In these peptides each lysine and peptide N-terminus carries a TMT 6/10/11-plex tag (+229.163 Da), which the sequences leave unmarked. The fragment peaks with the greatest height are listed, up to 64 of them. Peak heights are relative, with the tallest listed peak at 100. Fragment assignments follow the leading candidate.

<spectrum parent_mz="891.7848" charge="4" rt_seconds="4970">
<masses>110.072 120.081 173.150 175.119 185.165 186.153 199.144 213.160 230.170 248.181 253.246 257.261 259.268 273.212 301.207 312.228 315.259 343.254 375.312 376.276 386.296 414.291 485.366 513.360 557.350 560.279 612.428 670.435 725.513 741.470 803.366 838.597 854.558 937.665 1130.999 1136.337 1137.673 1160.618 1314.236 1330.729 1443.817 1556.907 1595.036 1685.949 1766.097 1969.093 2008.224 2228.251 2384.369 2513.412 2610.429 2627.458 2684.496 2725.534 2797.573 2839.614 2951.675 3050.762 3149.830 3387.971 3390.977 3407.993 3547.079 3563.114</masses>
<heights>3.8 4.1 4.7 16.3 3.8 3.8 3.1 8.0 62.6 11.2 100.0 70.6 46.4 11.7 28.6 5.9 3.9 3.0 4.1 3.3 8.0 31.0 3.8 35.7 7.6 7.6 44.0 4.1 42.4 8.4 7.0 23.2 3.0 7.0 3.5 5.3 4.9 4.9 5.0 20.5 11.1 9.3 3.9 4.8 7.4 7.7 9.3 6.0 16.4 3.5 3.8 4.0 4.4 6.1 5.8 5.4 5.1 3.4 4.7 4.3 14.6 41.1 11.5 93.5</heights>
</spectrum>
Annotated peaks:
cleaved tag	230.170
b4	612.428
b5	725.513
b3	513.360
b2	414.291
b1	301.207
b6	838.597
y9	1330.729
y17	2384.369
y1	175.119
a1	273.212
y10	1443.817
b15	2008.224
y11	1556.907
a2	386.296
y4	560.279
b13	1766.097
b7	937.665
y6	803.366
int IVV	312.228
y21	2839.614
y19²⁺	1314.236
y7	1160.618
y12	1685.949
y19	2627.458
b11	1595.036
y19-NH3	2610.429
a3	485.366
y18	2513.412
Peptide: AIVVLLVNEGKGNLELLGLKNEQQER
ID confidence: 99%
Formula: C150[13C]12H278N39[15N]3O46; Error: +2.3 ppm; Explained intensity: 46%; Bond coverage: 19 of 25; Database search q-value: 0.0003; Neutral mass: 3563.110 Da; Residues the ladder does not order: G10-K11, G12-N13, G18-L19, N21-E22, Q23-E25

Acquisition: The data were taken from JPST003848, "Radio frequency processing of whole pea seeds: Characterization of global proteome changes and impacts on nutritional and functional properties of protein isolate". The biological source of the sample is Lathyrus oleraceus subsp. oleraceus. Conditions of this sample: material: seed protein isolate. enzyme=trypsin. What were the spectra measured on? Q Exactive.